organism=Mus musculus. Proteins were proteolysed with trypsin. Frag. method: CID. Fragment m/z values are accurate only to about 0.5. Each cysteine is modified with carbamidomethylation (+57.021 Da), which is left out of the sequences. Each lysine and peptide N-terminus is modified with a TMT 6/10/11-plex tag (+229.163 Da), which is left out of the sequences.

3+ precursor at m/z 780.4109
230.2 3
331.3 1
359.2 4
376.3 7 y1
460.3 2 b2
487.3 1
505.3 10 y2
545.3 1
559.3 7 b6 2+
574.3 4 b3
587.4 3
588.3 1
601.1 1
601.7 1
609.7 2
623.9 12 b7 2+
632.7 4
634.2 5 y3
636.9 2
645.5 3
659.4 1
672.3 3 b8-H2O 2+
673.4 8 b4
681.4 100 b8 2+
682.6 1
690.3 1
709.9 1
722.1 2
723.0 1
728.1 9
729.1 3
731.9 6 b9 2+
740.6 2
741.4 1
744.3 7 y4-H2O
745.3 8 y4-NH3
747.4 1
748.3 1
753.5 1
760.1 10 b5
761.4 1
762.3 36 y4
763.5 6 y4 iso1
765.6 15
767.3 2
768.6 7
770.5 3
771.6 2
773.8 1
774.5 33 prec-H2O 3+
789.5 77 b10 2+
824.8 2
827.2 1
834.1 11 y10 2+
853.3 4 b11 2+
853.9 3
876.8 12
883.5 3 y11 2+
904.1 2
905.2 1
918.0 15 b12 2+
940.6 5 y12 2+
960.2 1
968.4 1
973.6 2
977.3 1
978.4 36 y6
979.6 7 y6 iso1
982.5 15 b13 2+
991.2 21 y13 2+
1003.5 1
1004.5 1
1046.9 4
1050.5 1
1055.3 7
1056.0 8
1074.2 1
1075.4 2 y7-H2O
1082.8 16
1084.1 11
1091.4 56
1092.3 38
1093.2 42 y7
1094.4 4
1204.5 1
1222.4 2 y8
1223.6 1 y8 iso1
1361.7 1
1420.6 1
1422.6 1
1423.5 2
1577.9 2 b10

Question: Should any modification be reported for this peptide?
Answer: No, none.

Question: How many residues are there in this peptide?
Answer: 14 residues.

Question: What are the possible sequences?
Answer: ETNVSKEDTDQEEK
Probability correct: 0.99